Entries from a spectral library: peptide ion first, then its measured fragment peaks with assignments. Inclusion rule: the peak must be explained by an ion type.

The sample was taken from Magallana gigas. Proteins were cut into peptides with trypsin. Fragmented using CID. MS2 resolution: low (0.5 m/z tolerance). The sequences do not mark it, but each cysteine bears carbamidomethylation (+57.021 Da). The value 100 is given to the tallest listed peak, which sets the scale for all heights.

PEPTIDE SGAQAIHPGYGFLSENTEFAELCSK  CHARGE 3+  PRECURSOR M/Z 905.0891
1299.73[30] b13,
1240.73[35] b23 2+,
1199.55[20] y10 iso1,
1198.62[34] y10,
1187.57[22] b12 iso1,
1186.56[58] b12,
1181.53[18] y10-H2O iso1,
1180.52[21] y10-H2O,
1160.82[49] b22 2+,
1151.72[25] b22-H2O 2+,
1104.26[72] b21 2+,
1093.61[45] y19 2+,
1085.50[36] y9 iso1,
1084.62[54] y9,
1039.43[19] b11 or b20 2+,
1030.66[27] b20-H2O 2+,
1025.07[41] y18 2+,
1004.11[38] b19 2+,
995.16[18] b19-H2O 2+,
984.46[24] y8 iso1,
983.45[68] y8,
982.60[23] b10,
930.52[24] b18 2+,
866.08[56] b17 2+,
855.43[40] y7 iso1,
854.39[100] y7,
806.54[21] b16-H2O 2+,
758.56[45] b15 2+,
708.45[22] y6 iso1,
707.49[55] y6,
665.38[25] b7,
650.48[23] b13 2+,
637.48[32] y5 iso1,
636.40[69] y5,
593.68[23] b12 2+,
528.44[19] b6,
507.27[34] y4,
394.37[24] y3
Confidence: 0.99